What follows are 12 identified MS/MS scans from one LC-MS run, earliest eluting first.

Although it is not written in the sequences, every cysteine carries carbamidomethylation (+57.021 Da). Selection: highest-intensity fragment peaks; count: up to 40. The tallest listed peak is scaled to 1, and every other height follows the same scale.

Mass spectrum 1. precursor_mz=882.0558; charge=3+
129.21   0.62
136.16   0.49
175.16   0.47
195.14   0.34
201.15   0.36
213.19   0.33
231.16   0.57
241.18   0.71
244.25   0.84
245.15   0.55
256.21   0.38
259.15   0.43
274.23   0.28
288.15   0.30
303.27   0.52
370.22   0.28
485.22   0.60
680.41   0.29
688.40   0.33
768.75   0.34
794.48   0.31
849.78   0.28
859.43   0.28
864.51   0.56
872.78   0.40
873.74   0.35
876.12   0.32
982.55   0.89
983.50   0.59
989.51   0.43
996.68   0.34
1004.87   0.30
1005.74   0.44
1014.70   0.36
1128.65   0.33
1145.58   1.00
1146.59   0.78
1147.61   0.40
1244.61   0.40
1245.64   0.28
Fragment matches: 136.16 [imm Y], 175.16 [y1], 231.16 [a2], 259.15 [b2], 303.27 [y2], 370.22 [b3-H2O], 485.22 [b4-H2O], 680.41 [y5], 794.48 [y6], 982.55 [y8], 983.50 [y8 13C], 1145.58 [y9], 1146.59 [y9 13C], 1244.61 [y10], 1245.64 [y10 13C]
Suggested sequence: EEEDIEETGHTQVYTSNTFEQR via the M+2 peak
P(correct): 90%
Competing matches: none found
Protein match: Uncharacterized protein (A0A913Y3E8)
Measured neutral mass: 2643.146 Da (M+2 peak)

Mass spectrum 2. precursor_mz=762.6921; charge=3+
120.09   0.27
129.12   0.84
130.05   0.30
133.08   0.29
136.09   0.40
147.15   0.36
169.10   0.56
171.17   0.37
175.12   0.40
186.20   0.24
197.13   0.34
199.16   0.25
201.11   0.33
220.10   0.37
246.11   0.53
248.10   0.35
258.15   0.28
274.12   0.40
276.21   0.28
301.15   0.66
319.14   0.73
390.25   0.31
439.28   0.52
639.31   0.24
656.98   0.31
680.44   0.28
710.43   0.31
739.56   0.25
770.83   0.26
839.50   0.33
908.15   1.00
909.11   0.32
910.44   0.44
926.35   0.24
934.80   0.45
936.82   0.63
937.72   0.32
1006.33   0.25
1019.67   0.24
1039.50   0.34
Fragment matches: 129.12 [y1-H2O], 133.08 [a1], 136.09 [imm Y], 147.15 [y1], 220.10 [a2], 248.10 [b2], 258.15 [y2-H2O], 276.21 [y2], 301.15 [b3-H2O], 319.14 [b3], 439.28 [y3], 639.31 [y5], 710.43 [y6], 770.83 [y14++], 839.50 [y7], 910.44 [y8], 934.80 [y17++], 1019.67 [y19++], 1039.50 [y9]
Suggested sequence: CSAVNTIGKDEAEAEATVYEK via the M+1 peak
P(correct): 99%
Competing matches: none found
Measured neutral mass: 2285.054 Da (M+1 peak)

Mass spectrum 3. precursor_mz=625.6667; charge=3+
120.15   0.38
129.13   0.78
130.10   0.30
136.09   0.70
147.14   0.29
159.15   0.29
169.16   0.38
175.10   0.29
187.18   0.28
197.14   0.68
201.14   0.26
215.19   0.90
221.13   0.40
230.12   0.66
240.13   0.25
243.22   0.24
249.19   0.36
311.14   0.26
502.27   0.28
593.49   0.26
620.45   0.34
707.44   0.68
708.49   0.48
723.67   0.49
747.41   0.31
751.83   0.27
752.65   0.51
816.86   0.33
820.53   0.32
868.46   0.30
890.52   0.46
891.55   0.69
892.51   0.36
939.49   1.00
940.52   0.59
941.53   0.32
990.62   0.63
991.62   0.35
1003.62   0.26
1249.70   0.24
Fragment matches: 129.13 [y1-H2O], 136.09 [imm Y], 147.14 [y1], 215.19 [a2], 243.22 [b2], 311.14 [y5++], 620.45 [y5], 707.44 [y6], 723.67 [y13++], 751.83 [y14++], 816.86 [y15++], 820.53 [y7], 891.55 [y8], 892.51 [y8 13C], 990.62 [y9], 991.62 [y9 13C], 1249.70 [y11]
Suggested sequence: EIEGPVCVVAISGPYRK via the M+1 peak
P(correct): 99%
Competing matches: none found
Protein match: GB1/RHD3-type G domain-containing protein (A0A913Y4C6)
Measured neutral mass: 1873.978 Da (M+1 peak)

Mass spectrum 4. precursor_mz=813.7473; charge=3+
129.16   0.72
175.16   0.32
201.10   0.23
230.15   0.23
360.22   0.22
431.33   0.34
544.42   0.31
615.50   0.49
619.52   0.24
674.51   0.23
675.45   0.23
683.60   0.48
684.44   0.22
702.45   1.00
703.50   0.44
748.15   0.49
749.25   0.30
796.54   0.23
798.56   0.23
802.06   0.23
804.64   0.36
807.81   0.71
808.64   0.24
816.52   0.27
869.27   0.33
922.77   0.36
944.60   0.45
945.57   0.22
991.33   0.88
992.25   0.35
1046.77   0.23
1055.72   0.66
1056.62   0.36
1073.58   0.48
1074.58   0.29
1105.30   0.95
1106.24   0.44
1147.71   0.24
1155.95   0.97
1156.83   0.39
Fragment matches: 175.16 [y1], 230.15 [b2], 360.22 [y3], 431.33 [y4], 544.42 [y5], 615.50 [y6], 619.52 [b10++], 674.51 [b11-H2O++], 683.60 [b11++], 702.45 [y7], 703.50 [y7 13C], 748.15 [b12++], 798.56 [y8-NH3], 807.81 [parent-H2O+++], 869.27 [b14++], 922.77 [y16++], 944.60 [y9], 945.57 [y9 13C], 991.33 [y17++], 1046.77 [y18-H2O++], 1055.72 [y18++], 1073.58 [y10], 1074.58 [y10 13C], 1105.30 [y19++], 1155.95 [y20++]
Suggested sequence: KTVEHERDELQEELSALAGQR via the M+1 peak
P(correct): 99%
Competing matches: none found
Protein match: Uncharacterized protein (A0A913XA20)
Measured neutral mass: 2438.220 Da (M+1 peak)

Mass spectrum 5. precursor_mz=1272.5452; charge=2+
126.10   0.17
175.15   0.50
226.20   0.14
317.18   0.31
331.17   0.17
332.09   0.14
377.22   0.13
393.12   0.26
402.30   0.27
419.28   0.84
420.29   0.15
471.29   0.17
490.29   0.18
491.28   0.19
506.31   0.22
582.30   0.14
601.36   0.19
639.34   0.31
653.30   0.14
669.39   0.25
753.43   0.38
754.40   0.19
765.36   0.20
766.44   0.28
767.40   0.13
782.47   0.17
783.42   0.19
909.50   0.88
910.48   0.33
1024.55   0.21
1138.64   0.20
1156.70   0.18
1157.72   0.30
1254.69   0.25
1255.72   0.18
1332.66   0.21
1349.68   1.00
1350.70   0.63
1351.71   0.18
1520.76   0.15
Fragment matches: 175.15 [y1], 317.18 [b3], 402.30 [a4 or y3-NH3], 419.28 [y3], 420.29 [y3 13C], 582.30 [y4], 639.34 [y5], 753.43 [y6], 754.40 [y6 13C], 909.50 [y8], 910.48 [y8 13C], 1024.55 [y9], 1138.64 [y10], 1332.66 [y12-NH3], 1349.68 [y12], 1350.70 [y12 13C], 1520.76 [y14]
Suggested sequence: VCGLCGNFDGNPNNDGVNGYPFR via the M+1 peak
P(correct): 99%
Competing matches: none found
Protein match: VWFD domain-containing protein (A0A913YHY7)
Measured neutral mass: 2543.076 Da (M+1 peak)

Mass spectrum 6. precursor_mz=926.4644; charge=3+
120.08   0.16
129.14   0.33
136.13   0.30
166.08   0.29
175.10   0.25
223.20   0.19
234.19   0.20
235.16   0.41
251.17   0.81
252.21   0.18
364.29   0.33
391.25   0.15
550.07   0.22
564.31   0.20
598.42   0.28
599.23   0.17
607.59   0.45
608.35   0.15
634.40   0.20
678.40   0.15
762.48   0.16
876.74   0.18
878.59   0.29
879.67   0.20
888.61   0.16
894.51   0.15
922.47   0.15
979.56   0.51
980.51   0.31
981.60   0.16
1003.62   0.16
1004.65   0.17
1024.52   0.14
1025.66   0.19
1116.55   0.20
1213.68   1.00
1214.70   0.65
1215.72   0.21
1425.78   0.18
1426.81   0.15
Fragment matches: 120.08 [imm F], 175.10 [y1], 223.20 [a2], 234.19 [b2-NH3], 251.17 [b2], 364.29 [b3], 564.31 [y4], 607.59 [y10++], 634.40 [b6], 678.40 [y5], 762.48 [b7], 876.74 [y15++], 878.59 [y7], 879.67 [y7 13C], 888.61 [y23+++], 979.56 [y8], 980.51 [y8 13C], 1024.52 [b9], 1116.55 [y9], 1213.68 [y10], 1214.70 [y10 13C], 1425.78 [y12], 1426.81 [y12 13C]
Suggested sequence: LHINGVQFDVNNPDPHTSLNEFIR via the M+1 peak
P(correct): 99%
Competing matches: none found
Measured neutral mass: 2776.371 Da (M+1 peak)

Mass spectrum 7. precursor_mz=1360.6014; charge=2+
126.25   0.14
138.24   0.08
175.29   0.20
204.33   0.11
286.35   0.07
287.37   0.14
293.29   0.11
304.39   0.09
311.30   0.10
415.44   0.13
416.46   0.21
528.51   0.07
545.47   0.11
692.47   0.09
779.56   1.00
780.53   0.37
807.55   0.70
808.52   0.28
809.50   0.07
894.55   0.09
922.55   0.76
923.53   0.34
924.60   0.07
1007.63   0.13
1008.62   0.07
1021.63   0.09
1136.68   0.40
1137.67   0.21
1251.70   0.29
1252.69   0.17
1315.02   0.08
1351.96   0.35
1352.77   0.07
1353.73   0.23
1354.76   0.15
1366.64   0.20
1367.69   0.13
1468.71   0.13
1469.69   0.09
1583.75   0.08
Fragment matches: 175.29 [y1], 287.37 [b2-NH3], 304.39 [b2], 415.44 [b3-NH3], 416.46 [y3], 545.47 [y4 or b4], 692.47 [b5], 779.56 [y6], 780.53 [y6 13C], 807.55 [b6], 808.52 [b6 13C], 894.55 [y7], 922.55 [b7], 923.53 [b7 13C], 1007.63 [y8], 1008.62 [y8 13C], 1021.63 [b8], 1136.68 [y9], 1137.67 [y9 13C], 1251.70 [y10], 1252.69 [y10 13C], 1353.73 [b11], 1354.76 [b11 13C], 1366.64 [y11], 1367.69 [y11 13C], 1468.71 [b12], 1469.69 [b12 13C], 1583.75 [b13]
Suggested sequence: FRQIFDDVCGDDDEIDAYELQR via the M+1 peak
P(correct): 99%
Competing matches: none found
Measured neutral mass: 2719.188 Da (M+1 peak)

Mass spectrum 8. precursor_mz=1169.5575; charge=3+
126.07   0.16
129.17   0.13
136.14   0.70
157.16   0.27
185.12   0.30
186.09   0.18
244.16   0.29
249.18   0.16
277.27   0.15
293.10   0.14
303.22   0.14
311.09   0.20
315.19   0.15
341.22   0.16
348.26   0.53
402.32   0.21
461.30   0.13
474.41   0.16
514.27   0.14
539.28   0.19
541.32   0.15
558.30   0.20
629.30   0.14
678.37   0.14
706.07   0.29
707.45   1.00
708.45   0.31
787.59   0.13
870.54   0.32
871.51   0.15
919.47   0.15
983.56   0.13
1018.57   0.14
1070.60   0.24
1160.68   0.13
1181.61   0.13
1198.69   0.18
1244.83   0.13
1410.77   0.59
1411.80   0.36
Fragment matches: 129.17 [y1-H2O], 136.14 [imm Y], 157.16 [a2], 185.12 [b2], 244.16 [y2], 303.22 [b6++], 315.19 [y3], 348.26 [b3], 402.32 [y4], 461.30 [b4], 539.28 [y5], 706.07 [y13++], 707.45 [y7], 708.45 [y7 13C], 787.59 [y14++], 870.54 [y8], 871.51 [y8 13C], 919.47 [b8], 983.56 [y9], 1018.57 [b9], 1070.60 [y10], 1160.68 [b11], 1181.61 [y11-NH3], 1198.69 [y11], 1244.83 [y24++], 1410.77 [y13], 1411.80 [y13 13C]
Suggested sequence: AIYLSGWQVAADANDAGQTYPDQSLYPAHSAPK via the M+1 peak
P(correct): 85%
Competing matches: AIYLSGWQVAADAN[+0.9840]DAGQTYPDQSLYPAHSAPK [10%]
Protein match: isocitrate lyase (A0A913XJH8)
Measured neutral mass: 3505.651 Da (M+1 peak)

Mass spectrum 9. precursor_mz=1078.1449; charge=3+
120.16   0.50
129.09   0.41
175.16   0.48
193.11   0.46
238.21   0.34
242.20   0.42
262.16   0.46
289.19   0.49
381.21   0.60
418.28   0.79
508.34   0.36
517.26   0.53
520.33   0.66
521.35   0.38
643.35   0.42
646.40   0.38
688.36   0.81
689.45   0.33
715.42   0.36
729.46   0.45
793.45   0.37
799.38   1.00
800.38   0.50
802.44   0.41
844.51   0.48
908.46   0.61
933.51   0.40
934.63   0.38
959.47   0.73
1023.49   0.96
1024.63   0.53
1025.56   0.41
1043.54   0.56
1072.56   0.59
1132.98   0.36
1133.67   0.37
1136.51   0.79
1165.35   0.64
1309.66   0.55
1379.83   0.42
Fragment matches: 120.16 [imm F], 175.16 [y1], 262.16 [b3], 289.19 [y2], 418.28 [y3], 508.34 [b5], 517.26 [y4], 646.40 [y5], 793.45 [y6], 908.46 [y7], 933.51 [b9-NH3], 1023.49 [y8], 1024.63 [y8 13C], 1136.51 [y9], 1309.66 [b12]
Suggested sequence: GFGFVSLKNEDDIQAACNELDDM[+15.9949]EVENR via the M+1 peak
P(correct): 90%
Competing matches: none found
Protein match: RRM domain-containing protein (A0A913XN93)
Measured neutral mass: 3231.413 Da (M+1 peak)

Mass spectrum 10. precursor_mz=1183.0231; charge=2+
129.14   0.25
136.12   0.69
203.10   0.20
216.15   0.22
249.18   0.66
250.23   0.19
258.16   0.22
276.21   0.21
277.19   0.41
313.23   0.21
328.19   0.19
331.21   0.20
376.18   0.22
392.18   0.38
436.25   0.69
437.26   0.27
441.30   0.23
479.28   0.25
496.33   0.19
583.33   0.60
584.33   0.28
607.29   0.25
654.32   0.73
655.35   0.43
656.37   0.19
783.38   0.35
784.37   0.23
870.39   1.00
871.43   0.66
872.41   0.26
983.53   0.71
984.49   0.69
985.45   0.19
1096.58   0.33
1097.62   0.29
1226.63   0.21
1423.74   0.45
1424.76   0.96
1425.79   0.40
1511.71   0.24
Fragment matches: 129.14 [y1-H2O], 249.18 [a2], 258.16 [y2-H2O], 276.21 [y2], 277.19 [b2], 392.18 [b3], 436.25 [y3], 437.26 [y3 13C], 479.28 [b4], 583.33 [y4], 584.33 [y4 13C], 607.29 [b5], 654.32 [y5], 783.38 [y6], 784.37 [y6 13C], 870.39 [y7], 871.43 [y7 13C], 983.53 [y8], 1096.58 [y9], 1097.62 [y9 13C], 1423.74 [y12]
Suggested sequence: YLDSQCSSPTEILSEAFCEK via the M+1 peak
P(correct): 99%
Competing matches: none found
Protein match: Uncharacterized protein (A0A913YQI2)
Measured neutral mass: 2364.032 Da (M+1 peak)

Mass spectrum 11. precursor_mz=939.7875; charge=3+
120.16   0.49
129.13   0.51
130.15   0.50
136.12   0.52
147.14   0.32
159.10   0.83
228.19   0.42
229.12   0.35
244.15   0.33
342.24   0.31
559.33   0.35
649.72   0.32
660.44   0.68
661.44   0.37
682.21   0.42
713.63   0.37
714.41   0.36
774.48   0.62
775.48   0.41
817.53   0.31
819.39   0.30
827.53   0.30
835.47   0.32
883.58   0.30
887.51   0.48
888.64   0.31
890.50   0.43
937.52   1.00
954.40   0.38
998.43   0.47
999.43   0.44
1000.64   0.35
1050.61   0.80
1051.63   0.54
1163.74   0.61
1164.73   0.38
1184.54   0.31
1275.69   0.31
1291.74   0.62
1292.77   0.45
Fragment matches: 120.16 [a1], 129.13 [y1-H2O], 136.12 [imm Y], 147.14 [y1], 159.10 [imm W], 559.33 [y5], 649.72 [b10++], 713.63 [b11++], 774.48 [y7], 827.53 [b13++], 835.47 [b7], 883.58 [b14++], 890.50 [y22+++], 937.52 [y8], 998.43 [b8], 1050.61 [y9], 1051.63 [y9 13C], 1163.74 [y10], 1164.73 [y10 13C], 1184.54 [b9], 1291.74 [y11], 1292.77 [y11 13C]
Suggested sequence: M[+15.9949]KEEGDEYWNQVQLIYSQLEGLK via the M+1 peak
P(correct): 99%
Competing matches: none found
Protein match: Phospholipase B-like (A0A913YVF4)
Measured neutral mass: 2816.341 Da (M+1 peak)

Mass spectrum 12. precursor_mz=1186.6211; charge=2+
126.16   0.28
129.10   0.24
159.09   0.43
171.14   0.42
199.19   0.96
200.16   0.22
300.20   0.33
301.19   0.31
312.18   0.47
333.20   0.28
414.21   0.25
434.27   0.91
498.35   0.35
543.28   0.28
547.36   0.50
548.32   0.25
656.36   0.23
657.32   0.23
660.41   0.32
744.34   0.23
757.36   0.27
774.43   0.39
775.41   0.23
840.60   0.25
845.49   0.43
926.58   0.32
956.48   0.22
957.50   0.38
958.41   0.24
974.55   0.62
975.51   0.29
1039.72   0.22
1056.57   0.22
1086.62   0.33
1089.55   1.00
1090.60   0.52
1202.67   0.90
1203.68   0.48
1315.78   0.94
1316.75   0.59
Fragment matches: 129.10 [y1-H2O], 159.09 [imm W], 171.14 [a2], 199.19 [b2], 312.18 [b3], 333.20 [y3], 434.27 [y4], 498.35 [b4], 547.36 [y5], 660.41 [y6], 757.36 [y7-NH3], 774.43 [y7], 775.41 [y7 13C], 845.49 [y8], 956.48 [y9-H2O], 957.50 [b8], 958.41 [b8 13C], 974.55 [y9], 975.51 [y9 13C], 1056.57 [b9], 1089.55 [y10], 1090.60 [y10 13C], 1202.67 [y11], 1203.68 [y11 13C], 1315.78 [y12], 1316.75 [y12 13C]
Suggested sequence: VVIWNTEDVLLDEANLITGEK via the M+1 peak
P(correct): 99%
Competing matches: none found
Protein match: C2 domain-containing protein (A0A913XBU8)
Measured neutral mass: 2371.228 Da (M+1 peak)

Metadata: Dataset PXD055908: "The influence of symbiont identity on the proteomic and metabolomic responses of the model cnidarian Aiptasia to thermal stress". The sample comes from Exaiptasia diaphana. Host fraction separated from symbionts by centrifugation, freeze-dried; proteins from metabolite-extraction pellet by filter-aided prep (SDC, reduction, alkylation, trypsin), C18 desalting; nanoLC C18 gradient, Orbitrap Fusion Lumos DDA top-20 HCD, ion-trap MS2. The sample: material: host tissue fraction (symbionts removed). For digestion, trypsin was used. MS/MS on Orbitrap Fusion Lumos, fragmentation by HCD. The fragment scans are low resolution (about ±0.5 m/z).